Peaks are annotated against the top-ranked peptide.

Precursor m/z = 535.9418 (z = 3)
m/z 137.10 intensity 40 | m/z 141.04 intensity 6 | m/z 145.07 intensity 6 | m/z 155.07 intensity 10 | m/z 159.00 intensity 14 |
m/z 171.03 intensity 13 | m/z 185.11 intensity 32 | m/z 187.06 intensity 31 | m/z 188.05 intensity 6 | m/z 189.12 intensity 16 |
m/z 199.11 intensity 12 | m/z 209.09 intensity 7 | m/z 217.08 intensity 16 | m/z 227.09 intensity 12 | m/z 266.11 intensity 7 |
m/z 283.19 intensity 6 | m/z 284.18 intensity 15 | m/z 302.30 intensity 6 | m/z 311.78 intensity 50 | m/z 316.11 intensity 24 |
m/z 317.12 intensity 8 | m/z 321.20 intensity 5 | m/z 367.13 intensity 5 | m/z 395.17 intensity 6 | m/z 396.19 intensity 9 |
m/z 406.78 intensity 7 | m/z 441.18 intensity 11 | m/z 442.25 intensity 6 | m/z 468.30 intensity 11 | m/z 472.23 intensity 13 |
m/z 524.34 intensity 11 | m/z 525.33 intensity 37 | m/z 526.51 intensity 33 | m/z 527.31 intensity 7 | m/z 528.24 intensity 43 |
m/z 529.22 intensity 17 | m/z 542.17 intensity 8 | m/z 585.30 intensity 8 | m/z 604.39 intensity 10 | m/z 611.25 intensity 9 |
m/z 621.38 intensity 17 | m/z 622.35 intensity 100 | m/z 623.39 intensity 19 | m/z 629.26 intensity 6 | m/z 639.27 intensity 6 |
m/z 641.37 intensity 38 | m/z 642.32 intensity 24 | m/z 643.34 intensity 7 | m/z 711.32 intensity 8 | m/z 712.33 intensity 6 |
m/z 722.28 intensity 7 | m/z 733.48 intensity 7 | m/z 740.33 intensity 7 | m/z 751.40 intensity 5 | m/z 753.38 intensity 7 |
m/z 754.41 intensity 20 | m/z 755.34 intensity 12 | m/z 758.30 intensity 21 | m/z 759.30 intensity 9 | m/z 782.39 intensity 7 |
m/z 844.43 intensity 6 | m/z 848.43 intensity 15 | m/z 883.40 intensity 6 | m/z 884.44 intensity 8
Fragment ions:
185.11  y1
321.20  y2
468.30  y3
525.33  y4
622.35  y5
311.78  y5^2+
751.40  y6
848.43  y7
217.08  b2
629.26  b5
758.30  b6
711.32  b12^2+
604.39  y5-H2O
199.11  b2-H2O
611.25  b5-H2O
740.33  b6-H2O
189.12  a2
472.23  a4
623.39  y5 iso1
759.30  b6 iso1
Sequence: TDFK[Label:13C(6)15N(2)]EEPEPGFK[Label:13C(6)15N(2)]R[Label:13C(6)15N(4)] (firm, 99%)
Mods: a heavy SILAC label on K4, a heavy SILAC label on K12 and a heavy SILAC label on R13
Share of listed intensity explained: 42%
Organism: Homo sapiens
Observed mass: 1604.804 Da
Residues whose order the peaks leave open: T1-D2, F3-E5

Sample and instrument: Sample: Homo sapiens. Instrument | Orbitrap Fusion. Fragment masses are of low resolution, good to about 0.5 m/z.